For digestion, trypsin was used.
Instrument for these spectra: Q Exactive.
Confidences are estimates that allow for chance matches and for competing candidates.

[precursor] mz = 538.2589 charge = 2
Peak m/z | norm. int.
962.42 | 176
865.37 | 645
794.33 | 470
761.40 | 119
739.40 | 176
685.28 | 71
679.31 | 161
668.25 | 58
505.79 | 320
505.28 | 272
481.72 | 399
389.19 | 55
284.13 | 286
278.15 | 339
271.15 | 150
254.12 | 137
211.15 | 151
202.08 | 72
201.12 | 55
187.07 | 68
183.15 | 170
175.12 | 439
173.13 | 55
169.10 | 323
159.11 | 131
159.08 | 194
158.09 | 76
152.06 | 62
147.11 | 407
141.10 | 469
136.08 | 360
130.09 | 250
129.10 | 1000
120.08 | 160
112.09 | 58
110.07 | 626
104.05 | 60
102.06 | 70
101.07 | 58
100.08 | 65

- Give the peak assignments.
  102.06 is immonium E | 104.05 is immonium M | 129.10 is y1-H2O | 130.09 is y1-NH3 | 147.11 is y1 | 183.15 is a2 | 211.15 is b2 | 278.15 is y2 | 284.13 is internal PAD | 389.19 is y3-H2O | 481.72 is y9 2+ | 679.31 is y6 | 794.33 is y7 | 865.37 is y8 | 962.42 is y9

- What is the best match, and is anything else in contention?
  IPADNSAEMK [secure]

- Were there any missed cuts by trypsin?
  Count: 0.

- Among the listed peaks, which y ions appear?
  y1, y2, y6, y7, y8 and y9.

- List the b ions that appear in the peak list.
  b2.

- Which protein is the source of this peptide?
  Succinate dehydrogenase [ubiquinone] iron-sulfur subunit, mitochondrial (tca-10, V5IQY5), residues 128 to 137.